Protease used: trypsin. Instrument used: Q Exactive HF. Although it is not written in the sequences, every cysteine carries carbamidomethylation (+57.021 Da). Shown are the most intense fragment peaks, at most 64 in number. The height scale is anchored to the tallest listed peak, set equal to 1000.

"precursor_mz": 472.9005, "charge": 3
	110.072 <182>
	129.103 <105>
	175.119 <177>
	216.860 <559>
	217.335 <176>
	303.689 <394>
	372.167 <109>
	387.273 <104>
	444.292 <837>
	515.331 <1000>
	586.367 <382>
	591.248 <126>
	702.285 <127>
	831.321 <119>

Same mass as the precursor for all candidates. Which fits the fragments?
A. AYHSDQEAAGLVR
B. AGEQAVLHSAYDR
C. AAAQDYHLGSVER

Answer: A
Matches among the b and y ions: 8 for A, 1 for B and 1 for C.

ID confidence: 0.99
Annotated peaks:
110.072  Imm-H
175.119  y1
372.167  b3
387.273  y3
444.292  y4
515.331  y5
586.367  y6
702.285  b6
831.321  b7